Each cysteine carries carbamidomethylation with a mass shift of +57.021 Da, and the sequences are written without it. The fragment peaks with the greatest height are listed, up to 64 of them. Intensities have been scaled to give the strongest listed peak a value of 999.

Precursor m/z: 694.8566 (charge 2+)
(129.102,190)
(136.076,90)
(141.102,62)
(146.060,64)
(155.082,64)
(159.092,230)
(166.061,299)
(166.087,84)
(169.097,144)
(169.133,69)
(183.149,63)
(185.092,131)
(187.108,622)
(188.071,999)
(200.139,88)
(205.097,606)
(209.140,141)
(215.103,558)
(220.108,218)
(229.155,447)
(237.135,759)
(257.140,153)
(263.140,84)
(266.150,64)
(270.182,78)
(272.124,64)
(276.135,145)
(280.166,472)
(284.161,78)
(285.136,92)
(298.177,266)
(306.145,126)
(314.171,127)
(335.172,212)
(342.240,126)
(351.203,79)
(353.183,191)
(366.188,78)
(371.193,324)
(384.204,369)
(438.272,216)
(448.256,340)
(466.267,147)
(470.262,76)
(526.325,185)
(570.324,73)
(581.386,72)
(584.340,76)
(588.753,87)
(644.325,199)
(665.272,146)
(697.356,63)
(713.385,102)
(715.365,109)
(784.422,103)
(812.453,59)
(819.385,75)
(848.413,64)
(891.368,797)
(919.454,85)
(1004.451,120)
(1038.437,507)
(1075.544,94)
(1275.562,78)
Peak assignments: a2 187.108, y1 205.097, b2 215.103, b8-NH3²⁺ 384.204, b4 371.193, imm W 159.092, b4-H2O 353.183, y2 276.135, b3 314.171, b8 784.422, y10 1075.544, y8 919.454, b5 470.262, y7 848.413
Call: DVVGVAKDLESAW
Estimated confidence: 0.99
Modifications: none
Elemental formula: C62H97N15O21
Precursor mass error: +0.2 ppm
Explained intensity: 28%
Source protein: Guanyl-specific ribonuclease pgl-1 (pgl-1, Q9TZQ3)
Species: Caenorhabditis elegans

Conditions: Sample: Caenorhabditis elegans. Sample conditions: strain: syp-4::ha(ie29); gfp::cosa-1(meIs8); genotype: HA-tagged SYP-4, GFP-tagged COSA-1; material: meiotic nuclei from germline; time: young adult (48 hours after L1); medium: peptone-enriched nematode growth medium with E. coli OP50; treatment: bait: anti-HA antibody (SYP-4::HA); extract: anti-HA immunoprecipitation, in-gel digestion. Protein cleavage by chymotrypsin.